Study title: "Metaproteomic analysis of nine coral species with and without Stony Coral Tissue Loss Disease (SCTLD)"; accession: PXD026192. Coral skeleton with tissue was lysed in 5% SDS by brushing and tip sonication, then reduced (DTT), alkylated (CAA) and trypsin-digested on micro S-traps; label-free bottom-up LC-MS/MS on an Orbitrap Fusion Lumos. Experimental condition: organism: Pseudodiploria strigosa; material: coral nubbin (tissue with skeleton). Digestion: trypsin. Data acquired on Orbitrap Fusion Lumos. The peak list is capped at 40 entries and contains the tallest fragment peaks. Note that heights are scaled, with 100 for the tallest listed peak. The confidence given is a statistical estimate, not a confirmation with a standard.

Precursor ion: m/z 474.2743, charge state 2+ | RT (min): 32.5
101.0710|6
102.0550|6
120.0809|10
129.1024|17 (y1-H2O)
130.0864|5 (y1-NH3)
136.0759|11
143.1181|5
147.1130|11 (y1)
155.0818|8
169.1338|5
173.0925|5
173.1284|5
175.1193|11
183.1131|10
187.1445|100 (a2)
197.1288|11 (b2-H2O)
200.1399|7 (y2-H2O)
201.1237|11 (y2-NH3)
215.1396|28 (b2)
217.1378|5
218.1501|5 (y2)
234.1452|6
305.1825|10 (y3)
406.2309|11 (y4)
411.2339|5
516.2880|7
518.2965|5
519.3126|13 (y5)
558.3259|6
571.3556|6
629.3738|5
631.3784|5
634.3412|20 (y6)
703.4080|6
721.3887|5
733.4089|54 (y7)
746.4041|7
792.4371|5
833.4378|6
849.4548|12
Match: TIVDITSAK (very strong, 99%)
Modifications: none
Precursor error: +0.6 ppm
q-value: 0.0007
Neutral mass: 946.534 Da